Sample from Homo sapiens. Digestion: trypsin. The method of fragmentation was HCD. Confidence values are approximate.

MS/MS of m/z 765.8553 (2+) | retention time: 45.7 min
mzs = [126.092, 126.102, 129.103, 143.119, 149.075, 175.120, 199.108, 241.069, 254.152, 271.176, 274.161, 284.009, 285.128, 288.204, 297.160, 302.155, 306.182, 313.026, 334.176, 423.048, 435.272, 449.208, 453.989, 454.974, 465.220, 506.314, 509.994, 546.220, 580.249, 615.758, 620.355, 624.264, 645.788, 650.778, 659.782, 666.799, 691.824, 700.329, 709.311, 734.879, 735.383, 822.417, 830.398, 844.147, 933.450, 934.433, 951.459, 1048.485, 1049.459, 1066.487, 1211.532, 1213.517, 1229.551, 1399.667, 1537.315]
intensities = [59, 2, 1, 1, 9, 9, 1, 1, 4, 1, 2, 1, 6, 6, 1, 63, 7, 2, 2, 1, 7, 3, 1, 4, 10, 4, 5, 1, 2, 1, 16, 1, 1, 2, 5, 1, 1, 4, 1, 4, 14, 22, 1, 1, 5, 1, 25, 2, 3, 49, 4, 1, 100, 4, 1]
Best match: MK(+42.01)YDESDNAFIR
Posterior probability: 55%
Also possible: (+42.01)-MKYDESDNAFIR - 45%
Same sequence; the site is what is uncertain.
Protein: Mitochondrial import inner membrane translocase subunit TIM44 (TIMM44, O43615)
Residues: 263-274
Organism: Homo sapiens
Observed mass: 1529.696 Da
Marked peaks, assuming the first: 175.120 = y1, 288.204 = y2, 435.272 = y3, 506.314 = y4, 620.355 = y5, 735.383 = y6, 822.417 = y7, 951.459 = y8, 1066.487 = y9, 1229.551 = y10, 1399.667 = y11, 700.329 = y11++, 302.155 = b2, 465.220 = b3, 580.249 = b4, 271.176 = y2-NH3, 933.450 = y8-H2O, 934.433 = y8-NH3, 1048.485 = y9-H2O, 1049.459 = y9-NH3, 1211.532 = y10-H2O, 691.824 = y11-NH3++, 285.128 = b2-NH3, 274.161 = a2, 306.182 = internal K(+42.01)Y-CO, 334.176 = internal K(+42.01)Y, 449.208 = internal K(+42.01)YD, 126.092 = K(ac)-NH3 immonium, 143.119 = K(ac) immonium